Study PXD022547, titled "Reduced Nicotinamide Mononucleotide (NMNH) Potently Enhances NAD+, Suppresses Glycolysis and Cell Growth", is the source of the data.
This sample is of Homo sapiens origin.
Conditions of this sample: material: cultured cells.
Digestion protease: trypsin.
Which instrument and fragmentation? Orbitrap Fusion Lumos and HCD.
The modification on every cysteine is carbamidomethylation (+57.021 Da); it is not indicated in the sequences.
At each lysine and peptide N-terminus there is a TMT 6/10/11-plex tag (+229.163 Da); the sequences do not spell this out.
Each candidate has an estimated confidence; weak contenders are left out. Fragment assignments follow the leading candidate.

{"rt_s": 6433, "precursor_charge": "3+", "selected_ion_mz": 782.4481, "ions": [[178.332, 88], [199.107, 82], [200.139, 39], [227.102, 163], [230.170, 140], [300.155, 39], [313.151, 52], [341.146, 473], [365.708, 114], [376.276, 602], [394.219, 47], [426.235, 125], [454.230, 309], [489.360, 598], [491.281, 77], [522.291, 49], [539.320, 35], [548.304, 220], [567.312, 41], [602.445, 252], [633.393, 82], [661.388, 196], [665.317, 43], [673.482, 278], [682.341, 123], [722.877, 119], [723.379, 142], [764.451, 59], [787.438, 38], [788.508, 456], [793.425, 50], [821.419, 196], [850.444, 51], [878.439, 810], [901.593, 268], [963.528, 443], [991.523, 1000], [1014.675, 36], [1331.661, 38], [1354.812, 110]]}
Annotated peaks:
b8: 991.52
b7: 878.44
y1: 376.28
y2: 489.36
int(PEN): 341.15
y5: 788.51
a8: 963.53
int(IPEN): 454.23
y4: 673.48
y6: 901.59
y3: 602.45
b4: 548.30
b5: 661.39
b6: 821.42
int(PE): 227.10
intact tag: 230.17
int(PENLID): 682.34
y10: 1354.81
a5: 633.39
int(PE-CO): 199.11
b3: 491.28
a7: 850.44
a6: 793.43
int(PENLI): 567.31
int(IDA): 300.16
b11: 1331.66
y7: 1014.68
Match: GGFGLCGIPENLIDALLK, probability 0.99
Chemical formula: C101[13C]8H179N23[15N]2O29S
Calculated monoisotopic mass: 2344.3230 Da
Precursor error: -0.2 ppm
Share of listed intensity explained: 88%
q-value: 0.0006
Observed mass: 2344.322 Da